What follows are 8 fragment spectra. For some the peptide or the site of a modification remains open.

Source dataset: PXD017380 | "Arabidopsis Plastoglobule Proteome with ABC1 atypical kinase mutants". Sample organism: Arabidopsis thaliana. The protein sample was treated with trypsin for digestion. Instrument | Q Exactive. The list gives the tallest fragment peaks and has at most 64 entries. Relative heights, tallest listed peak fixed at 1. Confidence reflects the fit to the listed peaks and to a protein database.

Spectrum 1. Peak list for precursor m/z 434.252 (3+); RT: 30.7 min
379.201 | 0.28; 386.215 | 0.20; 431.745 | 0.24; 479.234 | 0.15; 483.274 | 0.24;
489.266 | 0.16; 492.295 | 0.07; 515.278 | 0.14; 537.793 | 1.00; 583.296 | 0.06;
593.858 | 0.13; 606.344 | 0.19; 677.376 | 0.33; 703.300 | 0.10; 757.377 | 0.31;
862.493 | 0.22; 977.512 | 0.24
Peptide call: LIPDK(cam)ANLGFR
Match confidence: good
Close rivals: n/a
Fragment ions: 431.745 is y7²⁺, 489.266 is y8²⁺, 492.295 is y4, 537.793 is y9²⁺, 606.344 is y5, 677.376 is y6, 862.493 is y7, 977.512 is y8

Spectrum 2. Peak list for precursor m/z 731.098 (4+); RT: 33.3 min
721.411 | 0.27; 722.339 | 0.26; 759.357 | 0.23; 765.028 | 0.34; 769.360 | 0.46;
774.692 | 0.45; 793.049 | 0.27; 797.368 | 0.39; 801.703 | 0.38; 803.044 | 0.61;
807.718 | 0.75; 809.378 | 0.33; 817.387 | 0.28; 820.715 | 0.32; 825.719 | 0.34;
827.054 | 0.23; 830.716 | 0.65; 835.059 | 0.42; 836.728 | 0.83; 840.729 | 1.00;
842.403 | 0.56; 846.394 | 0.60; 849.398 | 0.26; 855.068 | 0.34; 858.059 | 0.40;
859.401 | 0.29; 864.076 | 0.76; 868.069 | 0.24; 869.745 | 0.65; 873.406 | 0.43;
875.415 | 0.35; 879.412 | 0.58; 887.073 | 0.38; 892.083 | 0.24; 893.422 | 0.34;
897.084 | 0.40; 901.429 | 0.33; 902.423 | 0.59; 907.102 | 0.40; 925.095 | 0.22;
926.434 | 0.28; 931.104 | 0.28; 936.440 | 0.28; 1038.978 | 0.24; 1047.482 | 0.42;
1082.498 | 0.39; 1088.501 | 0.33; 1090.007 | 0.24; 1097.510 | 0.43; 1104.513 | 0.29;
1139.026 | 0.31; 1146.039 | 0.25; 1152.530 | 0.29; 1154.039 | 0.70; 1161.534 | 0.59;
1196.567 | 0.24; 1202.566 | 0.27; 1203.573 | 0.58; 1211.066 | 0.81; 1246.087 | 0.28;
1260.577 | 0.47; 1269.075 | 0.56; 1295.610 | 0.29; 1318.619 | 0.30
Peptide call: unknown

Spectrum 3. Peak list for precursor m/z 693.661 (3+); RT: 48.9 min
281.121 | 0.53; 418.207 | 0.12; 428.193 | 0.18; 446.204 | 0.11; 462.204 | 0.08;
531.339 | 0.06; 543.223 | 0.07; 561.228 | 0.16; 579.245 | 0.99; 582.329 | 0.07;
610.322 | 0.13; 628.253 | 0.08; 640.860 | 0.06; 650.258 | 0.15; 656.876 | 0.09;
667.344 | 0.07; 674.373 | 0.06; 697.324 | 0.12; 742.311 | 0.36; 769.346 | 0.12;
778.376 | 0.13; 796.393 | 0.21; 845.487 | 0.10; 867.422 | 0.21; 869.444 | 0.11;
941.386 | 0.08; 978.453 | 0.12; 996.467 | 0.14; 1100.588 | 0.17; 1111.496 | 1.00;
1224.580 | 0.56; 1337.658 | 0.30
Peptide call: VAGDGPLGEAEDLLYPGGSFD
Match confidence: good
Close rivals: n/a
Fragment ions: 446.204 is internal PGGSF, 561.228 is y6-H2O, 579.245 is y6, 582.329 is a7, 610.322 is b7, 667.344 is b8, 742.311 is y7, 778.376 is b9-H2O, 796.393 is b9, 867.422 is b10, 978.453 is b11-H2O, 996.467 is b11, 1111.496 is b12, 1224.580 is b13, 1337.658 is b14

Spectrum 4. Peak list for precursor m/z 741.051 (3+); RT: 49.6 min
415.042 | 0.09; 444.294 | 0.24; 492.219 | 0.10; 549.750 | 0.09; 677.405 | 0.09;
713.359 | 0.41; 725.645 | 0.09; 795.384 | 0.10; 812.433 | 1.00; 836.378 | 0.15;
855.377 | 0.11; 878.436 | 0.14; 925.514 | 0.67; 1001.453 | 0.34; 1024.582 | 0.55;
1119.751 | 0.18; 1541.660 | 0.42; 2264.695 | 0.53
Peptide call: MPTFFETFPVVLVD(-h2o)GDGIVR
Match confidence: speculative
Close rivals: MPTFFETFPVVLVDGD(-h2o)GIVR [speculative]
Positional isomers that this scan does not fully resolve.
Fragment ions under the best match: 444.294 is y4, 713.359 is y7, 812.433 is y8, 836.378 is b7-H2O, 925.514 is y9, 1001.453 is b8, 1024.582 is y10

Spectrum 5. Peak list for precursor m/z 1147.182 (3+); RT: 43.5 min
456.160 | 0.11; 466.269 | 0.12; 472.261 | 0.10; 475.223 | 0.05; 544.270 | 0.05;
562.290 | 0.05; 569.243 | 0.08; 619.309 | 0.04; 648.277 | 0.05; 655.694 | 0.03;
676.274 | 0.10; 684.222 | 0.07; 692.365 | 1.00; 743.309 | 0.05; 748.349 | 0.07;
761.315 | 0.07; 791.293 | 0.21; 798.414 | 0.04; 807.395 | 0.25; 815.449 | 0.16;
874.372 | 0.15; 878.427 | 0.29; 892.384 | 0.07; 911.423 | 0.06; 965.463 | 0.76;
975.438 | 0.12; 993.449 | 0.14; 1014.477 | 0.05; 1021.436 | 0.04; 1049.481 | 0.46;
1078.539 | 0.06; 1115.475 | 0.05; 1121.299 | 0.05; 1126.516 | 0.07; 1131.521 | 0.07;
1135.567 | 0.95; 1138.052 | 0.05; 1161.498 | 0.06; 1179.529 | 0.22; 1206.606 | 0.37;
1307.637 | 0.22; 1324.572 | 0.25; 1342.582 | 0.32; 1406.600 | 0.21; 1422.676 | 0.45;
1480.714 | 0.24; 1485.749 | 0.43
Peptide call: SENTPSYLTGEYPGDYGWDTAGLSADPETFAK
Match confidence: good
Close rivals: n/a
Fragment ions: 466.269 is y4, 475.223 is internal PETF, 562.290 is internal PSYLT, 619.309 is internal PSYLTG, 676.274 is internal PGDYGW, 692.365 is y6, 761.315 is b7-H2O, 807.395 is y7, 878.427 is y8, 965.463 is y9, 975.438 is b9-H2O, 993.449 is b9, 1049.481 is y20²⁺, 1078.539 is y10, 1135.567 is y11, 1161.498 is b11-H2O, 1179.529 is b11, 1206.606 is y12, 1307.637 is y13, 1324.572 is b12-H2O, 1342.582 is b12, 1422.676 is y14

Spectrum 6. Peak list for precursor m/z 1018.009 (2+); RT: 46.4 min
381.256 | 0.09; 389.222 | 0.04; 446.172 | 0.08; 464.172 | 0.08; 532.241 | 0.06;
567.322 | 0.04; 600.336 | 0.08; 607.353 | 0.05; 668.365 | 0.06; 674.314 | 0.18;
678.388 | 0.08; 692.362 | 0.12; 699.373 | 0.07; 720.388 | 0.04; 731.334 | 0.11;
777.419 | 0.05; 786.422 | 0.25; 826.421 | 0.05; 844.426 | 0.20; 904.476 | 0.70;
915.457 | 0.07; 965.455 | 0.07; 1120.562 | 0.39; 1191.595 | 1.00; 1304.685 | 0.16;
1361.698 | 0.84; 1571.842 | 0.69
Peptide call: GGSFDPLGLATDPEAFAELK
Match confidence: good
Close rivals: n/a
Fragment ions: 446.172 is b5-H2O, 464.172 is b5, 607.353 is y5, 674.314 is b7, 678.388 is y6, 731.334 is b8, 777.419 is y15-H2O²⁺, 786.422 is y15²⁺, 826.421 is b9-H2O, 844.426 is b9, 904.476 is y8, 915.457 is b10, 1120.562 is y10, 1191.595 is y11, 1304.685 is y12, 1361.698 is y13, 1571.842 is y15

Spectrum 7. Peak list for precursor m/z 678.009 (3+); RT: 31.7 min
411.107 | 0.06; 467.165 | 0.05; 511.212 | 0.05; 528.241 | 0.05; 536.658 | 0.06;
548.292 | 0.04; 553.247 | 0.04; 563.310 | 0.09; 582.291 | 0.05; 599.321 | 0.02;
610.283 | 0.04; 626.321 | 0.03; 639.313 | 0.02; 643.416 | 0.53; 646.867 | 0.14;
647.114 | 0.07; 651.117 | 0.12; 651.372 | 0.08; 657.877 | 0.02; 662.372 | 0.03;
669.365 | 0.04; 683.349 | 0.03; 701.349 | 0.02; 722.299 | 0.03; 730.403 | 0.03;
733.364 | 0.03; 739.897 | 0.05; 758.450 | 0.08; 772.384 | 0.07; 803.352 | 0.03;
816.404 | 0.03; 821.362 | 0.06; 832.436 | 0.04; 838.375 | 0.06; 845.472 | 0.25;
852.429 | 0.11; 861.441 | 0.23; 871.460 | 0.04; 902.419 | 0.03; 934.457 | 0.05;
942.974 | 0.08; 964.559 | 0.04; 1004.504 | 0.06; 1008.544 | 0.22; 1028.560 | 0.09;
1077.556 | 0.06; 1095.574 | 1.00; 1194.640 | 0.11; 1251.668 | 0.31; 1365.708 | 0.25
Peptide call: FYGGELNGVSYSDPATVKK
Match confidence: firm
Close rivals: n/a
Fragment ions: 548.292 is y10²⁺, 643.416 is y6, 683.349 is y13²⁺, 739.897 is y14²⁺, 758.450 is y7, 821.362 is b8-NH3, 838.375 is b8, 845.472 is y8, 852.429 is y17-H2O²⁺, 861.441 is y17²⁺, 934.457 is b18-H2O²⁺, 942.974 is y18²⁺, 1008.544 is y9, 1077.556 is y10-H2O, 1095.574 is y10, 1194.640 is y11, 1251.668 is y12, 1365.708 is y13

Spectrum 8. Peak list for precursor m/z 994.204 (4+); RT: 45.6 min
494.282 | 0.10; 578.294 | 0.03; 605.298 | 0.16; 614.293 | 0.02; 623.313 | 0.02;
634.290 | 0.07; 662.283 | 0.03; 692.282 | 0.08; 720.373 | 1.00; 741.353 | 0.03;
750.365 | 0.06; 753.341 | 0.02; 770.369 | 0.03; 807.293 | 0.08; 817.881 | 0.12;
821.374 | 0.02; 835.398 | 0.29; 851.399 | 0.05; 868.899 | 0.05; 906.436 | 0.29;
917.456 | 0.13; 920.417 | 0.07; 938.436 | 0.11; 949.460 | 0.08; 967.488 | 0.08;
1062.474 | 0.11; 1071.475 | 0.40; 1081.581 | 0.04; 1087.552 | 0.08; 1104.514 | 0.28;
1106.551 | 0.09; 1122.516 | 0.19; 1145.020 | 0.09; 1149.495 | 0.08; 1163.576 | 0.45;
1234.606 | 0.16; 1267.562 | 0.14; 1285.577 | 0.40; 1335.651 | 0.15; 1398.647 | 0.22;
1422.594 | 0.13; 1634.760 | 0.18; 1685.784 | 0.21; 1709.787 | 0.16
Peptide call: YLGPFSGESPSYLTGEFPGDYGW(ox)DTAGLSADPETFAR
Match confidence: speculative
Close rivals: YLGPFSGESPSYLTGEFP(ox)GDYGWDTAGLSADPETFAR [speculative]
Positional isomers that this scan does not fully resolve.
Fragment ions under the best match: 578.294 is b5, 605.298 is y5-H2O, 623.313 is y5, 720.373 is y6, 817.881 is y15-H2O²⁺, 835.398 is y7, 851.399 is b8, 906.436 is y8, 920.417 is b9-H2O, 938.436 is b9, 1062.474 is y20-H2O²⁺, 1071.475 is y20²⁺, 1104.514 is b11-H2O, 1106.551 is y10, 1122.516 is b11, 1145.020 is y21²⁺, 1163.576 is y11, 1234.606 is y12, 1267.562 is b12-H2O, 1285.577 is b12, 1335.651 is y13, 1398.647 is b13, 1634.760 is y15-H2O, 1685.784 is b16, 1709.787 is y16